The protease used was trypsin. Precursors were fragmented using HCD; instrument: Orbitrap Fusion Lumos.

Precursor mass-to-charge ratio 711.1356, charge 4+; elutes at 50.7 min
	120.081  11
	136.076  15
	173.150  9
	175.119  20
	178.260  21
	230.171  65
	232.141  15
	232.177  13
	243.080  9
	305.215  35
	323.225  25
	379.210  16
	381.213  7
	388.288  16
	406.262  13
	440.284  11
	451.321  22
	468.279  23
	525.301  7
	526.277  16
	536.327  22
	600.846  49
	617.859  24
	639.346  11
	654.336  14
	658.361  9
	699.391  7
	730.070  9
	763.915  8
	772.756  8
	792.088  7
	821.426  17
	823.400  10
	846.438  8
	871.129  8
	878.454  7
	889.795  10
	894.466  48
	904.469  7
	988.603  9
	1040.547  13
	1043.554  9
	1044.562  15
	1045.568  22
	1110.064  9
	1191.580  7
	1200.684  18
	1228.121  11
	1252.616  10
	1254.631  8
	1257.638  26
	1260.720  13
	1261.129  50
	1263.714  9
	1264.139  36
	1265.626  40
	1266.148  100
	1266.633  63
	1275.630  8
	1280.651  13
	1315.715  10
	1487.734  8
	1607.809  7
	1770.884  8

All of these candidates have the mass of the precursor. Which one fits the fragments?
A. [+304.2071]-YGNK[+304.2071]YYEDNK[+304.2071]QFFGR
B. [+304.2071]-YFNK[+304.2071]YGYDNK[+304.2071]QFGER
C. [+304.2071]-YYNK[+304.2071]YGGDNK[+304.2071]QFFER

Candidate A. Matched b and y ions by option: 23 for A, 4 for B and 5 for C.

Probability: 99%
Ion assignments: [(120.08, "imm F"), (136.08, "imm Y"), (175.12, "y1"), (232.14, "y2"), (305.22, "intact tag"), (379.21, "y3"), (440.28, "a1"), (468.28, "b1"), (525.30, "b2"), (526.28, "y4"), (536.33, "b4^2"), (600.85, "y7^2"), (617.86, "b5^2"), (639.35, "b3"), (654.34, "y5"), (658.36, "y8^2"), (699.39, "b6^2"), (730.07, "b10^3"), (763.92, "b7^2"), (772.76, "b11^3"), (792.09, "y14^3"), (821.43, "b8^2"), (878.45, "b9^2"), (1200.68, "y7"), (1315.72, "y8"), (1607.81, "y10"), (1770.88, "y11")]